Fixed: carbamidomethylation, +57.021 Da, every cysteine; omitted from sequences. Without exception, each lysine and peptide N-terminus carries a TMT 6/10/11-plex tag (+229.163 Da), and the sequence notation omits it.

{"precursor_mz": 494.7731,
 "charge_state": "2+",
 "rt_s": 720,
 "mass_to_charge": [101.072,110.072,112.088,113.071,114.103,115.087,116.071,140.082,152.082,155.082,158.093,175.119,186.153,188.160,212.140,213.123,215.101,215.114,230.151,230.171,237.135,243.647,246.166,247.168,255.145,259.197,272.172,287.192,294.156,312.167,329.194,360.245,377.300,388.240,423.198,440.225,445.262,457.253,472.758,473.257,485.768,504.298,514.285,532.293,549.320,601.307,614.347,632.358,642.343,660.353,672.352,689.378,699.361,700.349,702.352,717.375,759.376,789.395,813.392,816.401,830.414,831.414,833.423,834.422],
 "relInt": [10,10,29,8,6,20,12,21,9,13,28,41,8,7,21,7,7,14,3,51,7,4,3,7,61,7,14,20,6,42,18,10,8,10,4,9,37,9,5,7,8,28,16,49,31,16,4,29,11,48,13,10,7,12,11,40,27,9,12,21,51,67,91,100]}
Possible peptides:
1. GTGSQGPR (99%)
Mods: only the fixed ones | Chemical formula: C37[13C]4H70N13[15N]O14 | Precursor mass error: +1.6 ppm | Intensity explained: 51% | Bonds covered: 7 of 7 | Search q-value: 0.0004 | Protein: Collagen alpha-1(XII) chain (Col12a1, Q60847) | Taxon: Mus musculus | Neutral mass: 987.532 Da
Fragment matches: y1 = 175.119 | y2 = 272.172 | y3 = 329.194 | y4 = 457.253 | y6 = 601.307 | y7 = 702.352 | b1 = 287.192 | b2 = 388.240 | b3 = 445.262 | b4 = 532.293 | b5 = 660.353 | b6 = 717.375 | y1-NH3 = 158.093 | y2-NH3 = 255.145 | y3-NH3 = 312.167 | y4-NH3 = 440.225 | b4-H2O = 514.285 | b5-H2O = 642.343 | b6-H2O = 699.361 | b6-NH3 = 700.349 | a1 = 259.197 | a2 = 360.245 | a4 = 504.298 | a5 = 632.358 | a6 = 689.378 | prec-H2O²⁺ = 485.768 | imm(Q) = 101.072 | imm(R-NH3) = 112.088 | cleaved tag = 230.171

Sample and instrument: Species: Mus musculus. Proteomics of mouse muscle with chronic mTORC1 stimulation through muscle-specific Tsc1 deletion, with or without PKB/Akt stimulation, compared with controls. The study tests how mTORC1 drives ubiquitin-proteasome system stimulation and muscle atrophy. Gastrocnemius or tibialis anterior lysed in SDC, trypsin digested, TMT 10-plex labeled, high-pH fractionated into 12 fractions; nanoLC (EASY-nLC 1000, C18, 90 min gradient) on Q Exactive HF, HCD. Experimental condition: material: skeletal muscle. enzyme=trypsin. These spectra were measured on Q Exactive HF.